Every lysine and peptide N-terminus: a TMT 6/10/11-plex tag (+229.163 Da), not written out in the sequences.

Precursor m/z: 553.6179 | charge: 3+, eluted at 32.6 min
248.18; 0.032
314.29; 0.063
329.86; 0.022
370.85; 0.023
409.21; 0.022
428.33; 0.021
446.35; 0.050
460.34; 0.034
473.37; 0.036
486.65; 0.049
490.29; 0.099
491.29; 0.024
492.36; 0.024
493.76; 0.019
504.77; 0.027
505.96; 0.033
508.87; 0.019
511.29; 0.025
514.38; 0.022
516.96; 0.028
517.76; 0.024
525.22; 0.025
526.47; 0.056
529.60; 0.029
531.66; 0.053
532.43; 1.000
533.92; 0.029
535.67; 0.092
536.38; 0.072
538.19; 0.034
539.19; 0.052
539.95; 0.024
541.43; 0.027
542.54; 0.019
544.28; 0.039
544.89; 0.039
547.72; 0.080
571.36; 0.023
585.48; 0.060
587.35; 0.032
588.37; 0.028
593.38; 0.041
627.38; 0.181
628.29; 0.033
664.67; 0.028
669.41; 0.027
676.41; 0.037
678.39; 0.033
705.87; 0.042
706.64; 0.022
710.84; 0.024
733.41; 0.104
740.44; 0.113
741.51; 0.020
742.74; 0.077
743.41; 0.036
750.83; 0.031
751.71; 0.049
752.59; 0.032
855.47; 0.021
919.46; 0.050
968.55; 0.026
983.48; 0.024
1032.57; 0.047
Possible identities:
1. TPTM(+15.99)GWLHWER, 0.99
Calculated mass: 1657.8238 Da
Bonds covered: 7 of 10
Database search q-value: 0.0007
Protein match: Alpha-galactosidase A (GLA, P06280)
Protein positions: 39-49
Protein's organism: Homo sapiens
Residues whose order the peaks leave open: T1-P2, T3-M4, E10-R11
Fragment matches:
490.29  y3
627.38  y4
740.44  y5
370.85  y5++
983.48  y7
492.36  y7++
428.33  b2
676.41  b4
733.41  b5
919.46  b6
1032.57  b7
585.48  b8++
678.39  b9++
547.72  precursor-H2O+++
491.29  y3 M+1
628.29  y4 M+1
741.51  y5 M+1

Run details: Derived from Homo sapiens. The proteins had been digested by trypsin. Fragment spectra were generated by CID and measured on Orbitrap Fusion Lumos. MS2 resolution: low (0.5 m/z tolerance).